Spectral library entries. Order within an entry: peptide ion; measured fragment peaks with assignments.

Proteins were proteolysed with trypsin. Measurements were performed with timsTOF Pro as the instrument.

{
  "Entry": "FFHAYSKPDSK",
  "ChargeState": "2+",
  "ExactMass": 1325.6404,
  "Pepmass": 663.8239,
  "MZ": [267.145, 285.130, 306.150, 341.179, 372.161, 377.110, 378.120, 414.190, 428.209, 429.214, 432.201, 446.219, 447.284, 448.271, 471.220, 476.228, 476.772, 503.238, 504.251, 507.750, 531.740, 532.210, 549.237, 554.787, 562.291, 564.259, 575.796, 580.315, 581.818, 590.765, 592.251, 595.266, 603.320, 604.274, 604.605, 609.345, 610.795, 613.238, 619.321, 621.280, 630.841, 632.820, 633.332, 638.781, 649.810, 655.318, 656.307, 661.353, 698.328, 716.405, 799.365, 800.384, 824.419, 853.461, 883.433, 895.455, 904.417, 953.535, 1032.509, 1067.557, 1093.507, 1179.573, 1224.576, 1326.643],
  "ab": [3, 3, 3, 3, 6, 3, 2, 6, 3, 3, 11, 15, 2, 3, 2, 2, 3, 3, 13, 3, 3, 3, 4, 3, 3, 3, 3, 3, 4, 3, 3, 2, 17, 5, 3, 3, 4, 3, 3, 3, 4, 16, 5, 3, 3, 3, 14, 16, 6, 13, 4, 3, 12, 21, 2, 15, 11, 3, 26, 3, 7, 13, 8, 100],
  "annotation": ["a2", "", "", "int KPD", "", "", "", "b3-18", "y4-18", "", "b3", "y4", "", "", "", "", "", "b4", "", "y9-18(2+)", "", "", "", "", "", "", "", "", "", "b10(2+)", "", "", "", "", "", "", "", "", "", "", "", "", "", "", "", "precursor-17(2+)", "", "y6", "", "", "", "", "y7", "", "", "y8", "", "", "y9", "", "b9", "y10", "", "precursor"]
}
P(correct): 99%

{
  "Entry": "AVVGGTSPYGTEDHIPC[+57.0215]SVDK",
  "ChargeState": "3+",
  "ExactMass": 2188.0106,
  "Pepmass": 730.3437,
  "MZ": [285.154, 297.152, 310.178, 327.199, 402.247, 402.269, 436.592, 457.203, 465.196, 478.234, 499.736, 532.131, 536.250, 539.911, 545.307, 563.256, 568.917, 569.213, 570.176, 572.225, 576.429, 576.783, 599.242, 615.941, 627.283, 631.195, 634.949, 641.089, 644.661, 663.314, 673.974, 674.002, 687.165, 689.802, 705.322, 716.687, 722.222, 727.181, 749.841, 755.394, 779.021, 814.862, 818.402, 830.876, 853.181, 888.403, 903.414, 931.909, 932.412, 932.971, 948.926, 955.466, 968.429, 997.991, 1339.579, 1357.599, 1599.706, 1617.718, 1704.744, 1827.794, 1902.824, 1919.828, 2000.901, 2018.912],
  "ab": [4, 4, 4, 5, 5, 4, 4, 4, 4, 4, 4, 4, 4, 4, 4, 6, 4, 5, 6, 4, 4, 4, 5, 4, 5, 5, 13, 5, 7, 4, 6, 4, 4, 6, 100, 4, 4, 7, 4, 4, 6, 4, 17, 5, 4, 4, 7, 5, 8, 6, 4, 8, 7, 4, 11, 18, 9, 68, 43, 8, 25, 67, 19, 52],
  "annotation": ["", "", "", "b4", "", "", "", "", "", "y8(2+)", "", "", "", "", "", "", "", "", "", "", "", "", "", "", "", "", "", "", "", "", "", "", "", "", "y6", "", "", "", "", "", "", "", "y7", "", "", "", "y16(2+)", "y17(2+)", "y17(2+) isotope", "", "", "y8", "", "", "y12-18", "y12", "y14-18", "y14", "y15", "", "y18-17", "y18", "y19-18", "y19"]
}
P(correct): 99%